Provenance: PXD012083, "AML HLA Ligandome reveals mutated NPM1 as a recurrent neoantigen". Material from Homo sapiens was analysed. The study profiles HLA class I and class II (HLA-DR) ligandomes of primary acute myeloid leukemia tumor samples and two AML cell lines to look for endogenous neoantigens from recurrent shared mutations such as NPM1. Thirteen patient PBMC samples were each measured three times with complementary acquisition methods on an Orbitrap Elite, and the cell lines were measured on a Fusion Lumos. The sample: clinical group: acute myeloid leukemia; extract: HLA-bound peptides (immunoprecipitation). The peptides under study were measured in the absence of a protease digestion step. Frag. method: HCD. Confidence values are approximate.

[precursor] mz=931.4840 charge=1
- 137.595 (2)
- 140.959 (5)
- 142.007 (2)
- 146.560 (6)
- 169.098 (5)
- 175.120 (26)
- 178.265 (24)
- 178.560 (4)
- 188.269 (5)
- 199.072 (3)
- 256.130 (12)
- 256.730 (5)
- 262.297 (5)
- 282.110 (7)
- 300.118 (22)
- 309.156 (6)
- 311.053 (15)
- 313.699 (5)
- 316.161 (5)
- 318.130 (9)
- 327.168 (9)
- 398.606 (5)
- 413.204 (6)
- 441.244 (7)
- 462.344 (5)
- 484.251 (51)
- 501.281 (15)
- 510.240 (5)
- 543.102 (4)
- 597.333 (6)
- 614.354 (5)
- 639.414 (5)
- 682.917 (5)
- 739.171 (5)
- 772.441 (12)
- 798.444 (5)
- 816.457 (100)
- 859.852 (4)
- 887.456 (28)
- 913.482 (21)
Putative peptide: DTTLPASAR - almost certain, 98%
Elemental formula: C38H66N12O15
Theoretical neutral mass: 930.4771 Da
Matched intensity: 57%
Bonds covered: 4 of 8
Protein: Hyaluronan mediated motility receptor (HMMR, O75330)
Protein positions: 59-67
Measured neutral mass: 930.477 Da
Stretches of unproven order: P5-A8
Annotated peaks:
- 137.595 (2) n/a
- 140.959 (5) n/a
- 142.007 (2) n/a
- 146.560 (6) n/a
- 169.098 (5) internal PA
- 175.120 (26) y1+
- 178.265 (24) n/a
- 178.560 (4) n/a
- 188.269 (5) n/a
- 199.072 (3) n/a
- 256.130 (12) internal PAS
- 256.730 (5) n/a
- 262.297 (5) n/a
- 282.110 (7) n/a
- 300.118 (22) n/a
- 309.156 (6) n/a
- 311.053 (15) n/a
- 313.699 (5) n/a
- 316.161 (5) n/a
- 318.130 (9) b3+
- 327.168 (9) internal PASA
- 398.606 (5) n/a
- 413.204 (6) b4-H2O+
- 441.244 (7) n/a
- 462.344 (5) n/a
- 484.251 (51) y5-NH3+
- 501.281 (15) y5+
- 510.240 (5) n/a
- 543.102 (4) n/a
- 597.333 (6) y6-NH3+
- 614.354 (5) y6+
- 639.414 (5) n/a
- 682.917 (5) n/a
- 739.171 (5) n/a
- 772.441 (12) n/a
- 798.444 (5) y8-H2O+
- 816.457 (100) y8+
- 859.852 (4) n/a
- 887.456 (28) n/a
- 913.482 (21) prec-H2O+